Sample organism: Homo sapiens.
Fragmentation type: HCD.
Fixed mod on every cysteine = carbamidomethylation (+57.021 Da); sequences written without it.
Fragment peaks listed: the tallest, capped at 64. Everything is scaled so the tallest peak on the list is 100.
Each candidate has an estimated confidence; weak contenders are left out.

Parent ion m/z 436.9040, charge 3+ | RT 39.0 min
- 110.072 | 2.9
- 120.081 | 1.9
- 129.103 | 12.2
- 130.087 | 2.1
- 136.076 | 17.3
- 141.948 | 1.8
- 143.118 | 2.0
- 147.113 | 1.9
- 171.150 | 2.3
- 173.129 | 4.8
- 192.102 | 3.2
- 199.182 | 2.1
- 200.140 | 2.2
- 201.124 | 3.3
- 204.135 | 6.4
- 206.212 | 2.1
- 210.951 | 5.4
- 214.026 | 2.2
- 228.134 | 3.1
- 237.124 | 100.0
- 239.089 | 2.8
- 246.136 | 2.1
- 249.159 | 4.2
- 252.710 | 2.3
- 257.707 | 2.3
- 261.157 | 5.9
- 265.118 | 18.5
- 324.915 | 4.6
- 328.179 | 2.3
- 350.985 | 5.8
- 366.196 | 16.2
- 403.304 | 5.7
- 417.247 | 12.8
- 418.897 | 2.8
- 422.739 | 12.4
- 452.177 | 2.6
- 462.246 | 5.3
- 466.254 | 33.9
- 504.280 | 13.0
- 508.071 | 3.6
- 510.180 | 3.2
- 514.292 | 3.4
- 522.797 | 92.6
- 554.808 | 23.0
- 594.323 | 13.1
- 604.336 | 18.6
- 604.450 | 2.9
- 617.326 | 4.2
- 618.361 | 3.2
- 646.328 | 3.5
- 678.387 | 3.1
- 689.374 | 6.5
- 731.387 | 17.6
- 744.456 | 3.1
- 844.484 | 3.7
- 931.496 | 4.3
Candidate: TYLSIHQVYGK 99%
PTMs: none
Monoisotopic mass: 1307.6874 Da
Precursor error: +2.1 ppm
Matched intensity: 70%
Protein: Endosome/lysosome-associated apoptosis and autophagy regulator family member 2 (ELAPOR2, A8MWY0)
Stretches of unproven order: Q7-Y9
Ions assigned: 147.11 is y1 | 204.14 is y2 | 594.32 is y5 | 731.39 is y6 | 366.20 is y6^2 | 422.74 is y7^2 | 931.50 is y8 | 466.25 is y8^2 | 522.80 is y9^2 | 604.34 is y10^2 | 265.12 is b2 | 129.10 is y1-18 | 130.09 is y1-17 | 237.12 is a2 | 173.13 is internal LS-28 | 200.14 is internal QV-28 | 201.12 is internal LS | 228.13 is internal QV | 110.07 is Imm-H | 136.08 is Imm-Y